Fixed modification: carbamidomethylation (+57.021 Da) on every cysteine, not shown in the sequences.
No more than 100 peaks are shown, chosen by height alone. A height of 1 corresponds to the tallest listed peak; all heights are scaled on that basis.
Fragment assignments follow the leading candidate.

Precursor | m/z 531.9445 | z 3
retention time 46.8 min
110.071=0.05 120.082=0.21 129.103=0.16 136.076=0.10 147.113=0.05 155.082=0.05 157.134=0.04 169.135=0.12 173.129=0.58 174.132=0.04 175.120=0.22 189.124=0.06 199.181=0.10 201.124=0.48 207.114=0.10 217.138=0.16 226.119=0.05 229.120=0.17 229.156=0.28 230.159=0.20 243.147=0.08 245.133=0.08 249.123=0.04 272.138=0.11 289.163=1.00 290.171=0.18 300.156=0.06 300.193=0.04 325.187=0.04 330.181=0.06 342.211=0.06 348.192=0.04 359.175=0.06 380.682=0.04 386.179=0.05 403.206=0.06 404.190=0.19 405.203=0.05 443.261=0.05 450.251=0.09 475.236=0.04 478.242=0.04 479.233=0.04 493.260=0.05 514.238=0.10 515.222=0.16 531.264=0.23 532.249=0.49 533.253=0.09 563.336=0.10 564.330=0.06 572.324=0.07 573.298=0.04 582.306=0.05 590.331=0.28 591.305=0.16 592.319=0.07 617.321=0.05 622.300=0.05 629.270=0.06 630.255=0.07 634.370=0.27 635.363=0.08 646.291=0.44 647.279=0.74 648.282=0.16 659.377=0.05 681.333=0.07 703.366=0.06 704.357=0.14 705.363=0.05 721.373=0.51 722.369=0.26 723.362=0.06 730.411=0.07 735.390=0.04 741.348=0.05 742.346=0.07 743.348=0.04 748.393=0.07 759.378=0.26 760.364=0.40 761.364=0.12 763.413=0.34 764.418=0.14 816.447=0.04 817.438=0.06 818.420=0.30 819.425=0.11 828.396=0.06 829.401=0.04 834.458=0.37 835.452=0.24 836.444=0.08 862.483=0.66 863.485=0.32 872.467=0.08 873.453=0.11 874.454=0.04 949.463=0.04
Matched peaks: y1 175.120, y2 289.163, y3 404.190, y5 647.279, y6 760.364, y6++ 380.682, y7 873.453, b2 243.147, b3 342.211, b4 443.261, b5 590.331, b6 721.373, b7 834.458, y2-NH3 272.138, y3-H2O 386.179, y4-H2O 514.238, y4-NH3 515.222, y5-H2O 629.270, y5-NH3 630.255, y6-H2O 742.346, b2-NH3 226.119, b3-NH3 325.187, b5-H2O 572.324, b5-NH3 573.298, b6-H2O 703.366, b6-NH3 704.357, b7-H2O 816.447, b7-NH3 817.438, VT-CO internal 173.129, VT internal 201.124, ML-CO internal 217.138, LD internal 229.120, ML internal 245.133, TF internal 249.123, VTF-H2O internal 330.181, VTF internal 348.192, VTFM internal 479.233, imm(F) 120.082, VT-CO internal iso1 174.132, y5 iso1 648.282, b6-NH3 iso1 705.363, y6-H2O iso1 743.348, y6 iso1 761.364, y7 iso1 874.454
Best match: NKVTFMLLDQN(deam)NR
Match confidence: 0.95
Theoretical neutral mass: 1592.7981 Da
Share of listed intensity explained: 50%
Cleavages seen: 10 of 12
Source protein: TNF receptor-associated factor 1 (TRAF1, Q13077)

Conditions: Species: Homo sapiens. Proteolytic enzyme: trypsin. MS2 fragmentation method: HCD.